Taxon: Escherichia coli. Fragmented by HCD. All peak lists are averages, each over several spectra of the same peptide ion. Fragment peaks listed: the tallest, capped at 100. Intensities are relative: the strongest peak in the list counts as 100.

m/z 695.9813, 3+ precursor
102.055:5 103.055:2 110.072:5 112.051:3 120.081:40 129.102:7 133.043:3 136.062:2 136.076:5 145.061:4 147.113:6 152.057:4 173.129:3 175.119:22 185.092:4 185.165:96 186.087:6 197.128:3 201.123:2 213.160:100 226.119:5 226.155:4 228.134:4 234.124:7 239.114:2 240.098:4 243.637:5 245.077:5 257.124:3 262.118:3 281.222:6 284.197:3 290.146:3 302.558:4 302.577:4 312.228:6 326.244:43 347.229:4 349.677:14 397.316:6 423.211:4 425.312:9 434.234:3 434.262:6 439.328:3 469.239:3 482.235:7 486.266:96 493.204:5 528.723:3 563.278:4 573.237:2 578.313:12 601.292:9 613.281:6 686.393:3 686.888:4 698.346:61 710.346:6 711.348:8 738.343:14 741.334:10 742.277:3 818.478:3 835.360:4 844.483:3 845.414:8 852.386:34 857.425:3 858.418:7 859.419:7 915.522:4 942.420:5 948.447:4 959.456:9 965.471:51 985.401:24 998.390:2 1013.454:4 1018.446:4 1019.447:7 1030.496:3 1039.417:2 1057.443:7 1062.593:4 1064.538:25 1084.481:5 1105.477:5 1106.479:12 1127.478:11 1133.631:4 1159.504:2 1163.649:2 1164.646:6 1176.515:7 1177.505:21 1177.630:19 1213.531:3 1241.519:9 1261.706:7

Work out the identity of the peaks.
102.055 [imm E]; 110.072 [imm H]; 120.081 [imm F]; 173.129 [a2]; 175.119 [y1]; 201.123 [b2]; 243.637 [y4(2+)]; 257.124 [int AAN]; 290.146 [y2]; 349.677 [y6(2+)]; 423.211 [y7(2+)]; 469.239 [y4-NH3]; 482.235 [b4]; 486.266 [y4]; 493.204 [b8(2+)]; 528.723 [b9(2+)]; 601.292 [y5]; 613.281 [b5]; 698.346 [y6]; 741.334 [b6]; 845.414 [y7]; 959.456 [y8]; 985.401 [b8]; 1030.496 [y9]; 1039.417 [b9-NH3]; 1127.478 [b10]; 1213.531 [a11]; 1241.519 [b11]

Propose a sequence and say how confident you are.
TVT[+43.0058]HMQDEAANFPDPVDR - secure, 99%

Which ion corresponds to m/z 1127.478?
The peak at m/z 1127.478 is assigned to b10, which represents the first 10 residues (TVTHMQDEAA), charge 1+.

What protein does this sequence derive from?
RNA polymerase-binding transcription factor DksA (dksA, P0ABS1), residues 58 to 75.

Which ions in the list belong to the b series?
b2, b4, b5, b6, b8, b9, b10 and b11.

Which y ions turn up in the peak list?
y1, y2, y4, y5, y6, y7, y8 and y9.